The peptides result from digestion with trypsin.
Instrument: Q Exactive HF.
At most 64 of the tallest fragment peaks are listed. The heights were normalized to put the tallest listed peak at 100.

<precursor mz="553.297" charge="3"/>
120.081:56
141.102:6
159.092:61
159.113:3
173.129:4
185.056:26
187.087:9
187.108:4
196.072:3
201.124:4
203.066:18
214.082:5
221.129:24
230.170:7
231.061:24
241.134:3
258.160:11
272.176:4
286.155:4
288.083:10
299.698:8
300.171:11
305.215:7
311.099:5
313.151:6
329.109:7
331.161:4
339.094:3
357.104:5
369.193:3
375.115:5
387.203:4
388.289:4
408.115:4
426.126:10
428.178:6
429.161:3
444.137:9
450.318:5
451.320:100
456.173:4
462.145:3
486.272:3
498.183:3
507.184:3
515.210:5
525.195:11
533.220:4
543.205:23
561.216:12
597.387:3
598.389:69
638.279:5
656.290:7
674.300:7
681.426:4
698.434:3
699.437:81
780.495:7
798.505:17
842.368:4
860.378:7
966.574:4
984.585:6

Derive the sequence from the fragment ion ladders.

With m/z 553.297 and charge 3+, the precursor has a neutral mass of 1656.869 Da.

For the y series, read from the C-terminus and start from water plus a proton (19.018):
y1 451.320: +432.302 = K(+304.21)
y2 598.389: +147.069 = F
y3 699.437: +101.048 = T
y4 798.505: +99.068 = V
y5 984.585: +186.080 = W
Last y -> MH+ (whole peptide): 673.29 = a gap of unknown composition

b series, read from the N-terminus, beginning at a proton (1.007):
b2 231.061: +230.054 = tentatively D + D
b3 288.083: +57.022 = G
b4 375.115: +87.032 = S
b5 462.145: +87.030 = S
b6 561.216: +99.071 = V
b7 674.300: +113.084 = L/I
b8 860.378: +186.078 = W

Putting the steps together: {230.054}GSSVLWVTFK[TMTpro]. This is not a full sequence. L is written for L/I.

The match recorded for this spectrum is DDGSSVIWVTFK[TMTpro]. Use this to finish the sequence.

Gap 230.054 -> DD (230.054)
The whole peptide comes to 1656.868 Da, against 1656.869 measured.

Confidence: confident
Explained peaks:
120.081 imm F
159.092 imm W
159.113 SV-CO internal
173.129 VT-CO internal
187.108 SV internal
201.124 VT internal
203.066 a2
231.061 b2
258.160 WV-CO internal
272.176 IW-CO internal
286.155 WV internal
288.083 b3
299.698 y2^2
300.171 IW internal
305.215 whole tag
331.161 GSSV internal
357.104 b4-H2O
369.193 WVT-H2O internal
375.115 b4
387.203 WVT internal
444.137 b5-H2O
451.320 y1
462.145 b5
486.272 SVIW internal
533.220 a6
543.205 b6-H2O
561.216 b6
598.389 y2
656.290 b7-H2O
674.300 b7
681.426 y3-H2O
699.437 y3
780.495 y4-H2O
798.505 y4
842.368 b8-H2O
860.378 b8
966.574 y5-H2O
984.585 y5